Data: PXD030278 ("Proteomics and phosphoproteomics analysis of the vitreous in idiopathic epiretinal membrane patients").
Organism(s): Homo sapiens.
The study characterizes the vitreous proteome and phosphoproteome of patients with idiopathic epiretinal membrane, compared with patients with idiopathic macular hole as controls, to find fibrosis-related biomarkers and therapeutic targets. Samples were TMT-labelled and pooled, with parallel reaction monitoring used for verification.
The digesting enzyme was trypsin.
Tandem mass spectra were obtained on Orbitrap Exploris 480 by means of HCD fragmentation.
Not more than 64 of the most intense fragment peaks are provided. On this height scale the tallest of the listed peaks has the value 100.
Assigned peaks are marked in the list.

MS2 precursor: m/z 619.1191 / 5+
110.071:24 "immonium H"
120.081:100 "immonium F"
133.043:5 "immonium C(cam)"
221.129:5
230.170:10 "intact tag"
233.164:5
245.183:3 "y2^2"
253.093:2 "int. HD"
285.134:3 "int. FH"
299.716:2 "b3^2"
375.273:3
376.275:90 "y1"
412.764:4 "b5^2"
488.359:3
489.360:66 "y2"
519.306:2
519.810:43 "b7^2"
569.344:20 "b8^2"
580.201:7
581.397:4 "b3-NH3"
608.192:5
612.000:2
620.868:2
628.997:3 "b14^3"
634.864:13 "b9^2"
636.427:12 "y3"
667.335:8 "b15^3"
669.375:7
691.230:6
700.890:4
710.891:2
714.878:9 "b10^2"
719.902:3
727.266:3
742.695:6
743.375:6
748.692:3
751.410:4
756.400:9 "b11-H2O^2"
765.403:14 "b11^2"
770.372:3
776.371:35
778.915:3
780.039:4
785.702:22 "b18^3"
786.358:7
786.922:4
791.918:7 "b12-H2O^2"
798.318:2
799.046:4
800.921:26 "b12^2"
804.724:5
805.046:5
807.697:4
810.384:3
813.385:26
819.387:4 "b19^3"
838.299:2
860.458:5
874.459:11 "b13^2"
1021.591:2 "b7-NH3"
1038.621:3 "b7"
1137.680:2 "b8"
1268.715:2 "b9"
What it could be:
- (+229.16)-LVRPEVDVMC(+57.02)TAFHDN(-17.03)EETFLK(+229.16) (favoured)
Measured neutral mass: 3090.559 Da